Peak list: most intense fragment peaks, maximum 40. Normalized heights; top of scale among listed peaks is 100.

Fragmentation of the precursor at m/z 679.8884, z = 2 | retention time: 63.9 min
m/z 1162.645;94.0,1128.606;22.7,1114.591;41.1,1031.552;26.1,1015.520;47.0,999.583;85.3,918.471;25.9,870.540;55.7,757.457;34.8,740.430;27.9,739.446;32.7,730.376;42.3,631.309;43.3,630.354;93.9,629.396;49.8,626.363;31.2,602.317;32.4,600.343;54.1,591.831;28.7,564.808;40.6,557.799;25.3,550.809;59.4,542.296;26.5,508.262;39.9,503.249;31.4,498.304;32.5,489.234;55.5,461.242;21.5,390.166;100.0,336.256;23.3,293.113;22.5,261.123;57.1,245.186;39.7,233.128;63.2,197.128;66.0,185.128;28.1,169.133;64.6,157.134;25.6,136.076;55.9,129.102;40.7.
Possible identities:
- VPYEIQKGQALI (confidence 0.99)
Precursor mass error: +1.2 ppm
Bonds covered: 7 of 11
Source protein: N-myc-interactor (NMI, Q13287)
Position in protein: 96-107
Organism: Homo sapiens
Residues the ladder does not order: K7-A10
Fragment annotation: internal PYE = 390.166, y10 = 1162.645, y11++ = 630.354, y9 = 999.583, b2 = 197.128, a2 = 169.133, internal PY-CO = 233.128, internal PY = 261.123, immonium Y = 136.076, y8 = 870.540, b4 = 489.234, y6 = 629.396, internal PYEIQ = 631.309, b6 = 730.376, b10 = 1114.591, y2 = 245.186, y7 = 757.457, b5 = 602.317, internal PYEI = 503.249, internal AL = 185.128, y7-NH3 = 740.430, internal AL-CO = 157.134, b10++ = 557.799, internal YE = 293.113, a4 = 461.242

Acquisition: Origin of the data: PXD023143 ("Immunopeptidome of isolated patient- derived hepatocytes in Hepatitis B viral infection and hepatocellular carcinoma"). Species: Homo sapiens. Sample details: extract: HLA-I bound peptides (immunoprecipitation). Which protease was used? None; the peptides were measured undigested. Instrument: Orbitrap Fusion Lumos, HCD.